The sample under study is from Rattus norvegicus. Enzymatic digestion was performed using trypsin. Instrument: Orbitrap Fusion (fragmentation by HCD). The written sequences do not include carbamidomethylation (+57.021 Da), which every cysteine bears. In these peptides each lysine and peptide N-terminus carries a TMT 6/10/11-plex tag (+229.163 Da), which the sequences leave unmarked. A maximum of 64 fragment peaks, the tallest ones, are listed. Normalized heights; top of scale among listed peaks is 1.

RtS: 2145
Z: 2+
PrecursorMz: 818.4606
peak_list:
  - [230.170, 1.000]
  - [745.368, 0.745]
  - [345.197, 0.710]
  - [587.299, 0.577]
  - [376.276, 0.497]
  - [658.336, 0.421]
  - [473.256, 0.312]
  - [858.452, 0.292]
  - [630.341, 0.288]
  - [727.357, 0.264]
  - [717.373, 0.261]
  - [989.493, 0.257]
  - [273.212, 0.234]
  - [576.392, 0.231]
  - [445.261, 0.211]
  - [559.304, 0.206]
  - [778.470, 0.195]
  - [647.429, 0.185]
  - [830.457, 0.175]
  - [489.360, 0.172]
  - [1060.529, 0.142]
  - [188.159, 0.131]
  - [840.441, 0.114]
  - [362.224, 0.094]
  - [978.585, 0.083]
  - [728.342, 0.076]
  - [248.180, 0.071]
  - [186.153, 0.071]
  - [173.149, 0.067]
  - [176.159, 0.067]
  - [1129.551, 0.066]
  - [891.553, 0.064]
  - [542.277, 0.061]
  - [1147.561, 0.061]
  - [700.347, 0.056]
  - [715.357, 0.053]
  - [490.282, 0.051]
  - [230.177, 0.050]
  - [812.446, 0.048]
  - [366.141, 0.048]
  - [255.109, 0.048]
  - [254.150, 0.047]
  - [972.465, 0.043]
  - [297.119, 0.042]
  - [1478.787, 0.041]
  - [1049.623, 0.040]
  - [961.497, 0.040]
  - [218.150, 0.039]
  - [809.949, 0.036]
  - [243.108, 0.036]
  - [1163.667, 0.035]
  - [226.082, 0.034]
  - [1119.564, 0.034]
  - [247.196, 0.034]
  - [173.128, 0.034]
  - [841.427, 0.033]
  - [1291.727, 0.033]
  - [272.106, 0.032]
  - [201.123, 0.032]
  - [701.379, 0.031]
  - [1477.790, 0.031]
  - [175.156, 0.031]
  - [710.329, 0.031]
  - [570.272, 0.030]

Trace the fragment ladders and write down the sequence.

Taking the precursor at m/z 818.4606 with its charge of 2+, we get a neutral mass of 1634.907 Da.

The y-ion series, read from the C-terminus, with a start of 19.018 (water plus a proton):
y1 376.276: +357.258 = K(+229.16)
y2 489.360: +113.084 = L/I
y3 576.392: +87.032 = S
y4 647.429: +71.037 = A
y5 778.470: +131.041 = M
y6 891.553: +113.083 = L/I
y7 978.585: +87.032 = S
y8 1049.623: +71.038 = A
y9 1163.667: +114.044 = N
y10 1291.727: +128.060 = Q
Step from the final y ion to the whole peptide (MH+): 344.19 = D with the terminal +229.16

With a proton (1.007) as the starting point, the b ladder from the N-terminus reads:
b1 345.197: +344.190 = D with the terminal +229.16
b2 473.256: +128.059 = Q
b3 587.299: +114.043 = N
b4 658.336: +71.037 = A
b5 745.368: +87.032 = S
b6 858.452: +113.084 = L/I
b7 989.493: +131.041 = M
b8 1060.529: +71.036 = A
b9 1147.561: +87.032 = S
Spacing between the final b ion and MH+ minus water: 470.34 = possibly K(+229.16) + L/I (order not shown)

The spectrum matches DQNASIMASLK, whose calculated mass is 1634.907 Da. The steps do not tell L from I, so the letters chosen there are not shown by the ladders.

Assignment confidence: 99%
Interpreted peaks: 230.170 tag ion; 745.368 b5; 345.197 b1; 587.299 b3; 376.276 y1; 658.336 b4; 473.256 b2; 858.452 b6; 630.341 a4; 727.357 b5-H2O; 717.373 a5; 989.493 b7; 576.392 y3; 445.261 a2; 559.304 a3; 778.470 y5; 647.429 y4; 830.457 a6; 489.360 y2; 1060.529 b8; 840.441 b6-H2O; 978.585 y7; 728.342 b5-NH3; 1129.551 b9-H2O; 891.553 y6; 1147.561 b9; 972.465 b7-NH3; 1049.623 y8; 961.497 a7; 809.949 prec-NH3²⁺; 243.108 internal QN; 1163.667 y9; 1119.564 a9; 173.128 internal SI-CO; 841.427 b6-NH3; 1291.727 y10; 201.123 internal SI; 570.272 b3-NH3